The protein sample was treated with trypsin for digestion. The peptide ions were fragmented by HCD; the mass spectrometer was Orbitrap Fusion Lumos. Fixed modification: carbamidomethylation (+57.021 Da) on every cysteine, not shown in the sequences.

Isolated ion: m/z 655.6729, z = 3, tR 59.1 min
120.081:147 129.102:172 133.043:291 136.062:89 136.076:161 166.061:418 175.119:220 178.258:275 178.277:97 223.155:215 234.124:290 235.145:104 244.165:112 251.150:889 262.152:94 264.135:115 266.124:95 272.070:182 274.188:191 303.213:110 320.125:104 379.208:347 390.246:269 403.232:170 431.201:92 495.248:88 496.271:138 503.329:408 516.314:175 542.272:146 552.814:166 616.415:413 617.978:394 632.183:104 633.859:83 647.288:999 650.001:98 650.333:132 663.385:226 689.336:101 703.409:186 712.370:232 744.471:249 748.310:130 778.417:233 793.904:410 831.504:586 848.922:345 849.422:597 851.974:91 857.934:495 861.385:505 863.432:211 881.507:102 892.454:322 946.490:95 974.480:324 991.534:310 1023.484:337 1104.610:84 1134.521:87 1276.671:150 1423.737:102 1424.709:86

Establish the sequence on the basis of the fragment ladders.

Precursor at m/z 655.6729 and 3+, hence neutral mass 1963.997 Da.

The y ladder begins at 19.018 (water plus a proton) and is read from the C-terminus:
y2 303.213: +284.195 = a gap that could be K + R
y3 390.246: +87.033 = S
y4 503.329: +113.083 = L/I
y5 616.415: +113.086 = L/I
y6 744.471: +128.056 = Q
y7 831.504: +87.033 = S
y8 991.534: +160.030 = C(+57.02)
y9 1104.610: +113.076 = L/I
y11 1276.671: +172.061 = a gap that could be D + G
y12 1423.737: +147.066 = F
Interval from the last y ion to the full peptide (MH+): 541.27 = an unassigned stretch

Series: b; read from: N-terminus; start: a proton (1.007):
b2 251.150: +250.143 = a gap that could be H + L/I
b3 379.208: +128.058 = Q
b4 542.272: +163.064 = Y
b5 689.336: +147.064 = F
b7 861.385: +172.049 = a gap that could be D + G
b8 974.480: +113.095 = L/I

So far the sequence reads (250.143 Da)QYF(172.049 Da)LCSQLLS(284.195 Da), with masses in place of the unread parts. Any L could be I.

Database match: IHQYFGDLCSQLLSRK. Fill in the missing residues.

The gap of 250.143 is IH, calculated 250.143.
The gap of 172.049 is GD, calculated 172.048.
The gap of 284.195 is RK, calculated 284.196.
The whole peptide comes to 1963.994 Da, against 1963.997 measured.

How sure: high, 99%
Interpreted peaks: 120.081 -> immonium F, 129.102 -> y1-H2O, 133.043 -> immonium C(cam), 136.076 -> immonium Y, 223.155 -> a2, 251.150 -> b2, 266.124 -> int. HQ, 303.213 -> y2, 320.125 -> int. FGD, 379.208 -> b3, 390.246 -> y3, 431.201 -> b7++, 496.271 -> y8++, 503.329 -> y4, 542.272 -> b4, 552.814 -> y9++, 616.415 -> y5, 617.978 -> y15+++, 650.001 -> prec-NH3+++, 650.333 -> prec-NH3+++ isotope, 689.336 -> b5, 712.370 -> y12++, 744.471 -> y6, 793.904 -> y13++, 831.504 -> y7, 848.922 -> y14-H2O++, 849.422 -> y14-NH3++, 857.934 -> y14++, 861.385 -> b7, 974.480 -> b8, 991.534 -> y8, 1104.610 -> y9, 1276.671 -> y11, 1423.737 -> y12
Probably co-isolated: QCMNDFLEVR (2+, m/z 656.30): 175.119 -> y1, 274.188 -> y2, 403.232 -> y3, 516.314 -> y4, 663.385 -> y5, 892.454 -> y7